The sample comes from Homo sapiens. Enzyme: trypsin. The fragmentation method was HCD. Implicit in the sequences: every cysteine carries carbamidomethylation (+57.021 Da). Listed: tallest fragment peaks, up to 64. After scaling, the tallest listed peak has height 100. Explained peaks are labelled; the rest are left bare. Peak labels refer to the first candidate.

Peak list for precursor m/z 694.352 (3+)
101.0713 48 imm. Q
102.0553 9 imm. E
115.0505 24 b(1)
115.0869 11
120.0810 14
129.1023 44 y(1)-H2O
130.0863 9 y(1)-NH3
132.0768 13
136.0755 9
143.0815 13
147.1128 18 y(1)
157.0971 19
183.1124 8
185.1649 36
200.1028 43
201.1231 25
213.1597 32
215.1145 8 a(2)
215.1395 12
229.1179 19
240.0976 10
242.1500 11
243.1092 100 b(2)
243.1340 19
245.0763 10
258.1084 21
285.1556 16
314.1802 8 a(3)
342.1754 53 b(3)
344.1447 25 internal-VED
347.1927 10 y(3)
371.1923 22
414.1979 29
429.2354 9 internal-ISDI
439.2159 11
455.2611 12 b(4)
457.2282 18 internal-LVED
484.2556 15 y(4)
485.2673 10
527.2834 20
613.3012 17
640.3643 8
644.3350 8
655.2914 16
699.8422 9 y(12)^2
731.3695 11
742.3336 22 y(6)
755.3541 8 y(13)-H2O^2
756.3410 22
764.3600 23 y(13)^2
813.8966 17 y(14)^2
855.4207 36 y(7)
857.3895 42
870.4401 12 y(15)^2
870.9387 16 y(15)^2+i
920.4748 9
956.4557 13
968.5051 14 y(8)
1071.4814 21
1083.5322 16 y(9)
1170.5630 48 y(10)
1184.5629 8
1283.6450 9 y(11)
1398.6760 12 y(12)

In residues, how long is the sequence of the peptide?
18 amino acid residues.

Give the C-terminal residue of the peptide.
The residue is lysine (K).

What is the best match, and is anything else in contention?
{"[+43.0058]-AQVLVEDISDILEEHAEK": "confident"}

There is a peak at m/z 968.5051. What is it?
m/z 968.5051 is identified as y(8), representing the last 8 residues (ILEEHAEK), charge 1+.

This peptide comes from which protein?
Rho guanine nucleotide exchange factor 16 (ARHGEF16, Q5VV41), residues 352 to 369.

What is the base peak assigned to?
For m/z 243.1092, the assignment is b(2): the first 2 residues (AQ), charge 1+.

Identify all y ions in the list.
y1, y3, y4, y6, y7, y8, y9, y10, y11, y12, y13, y14 and y15.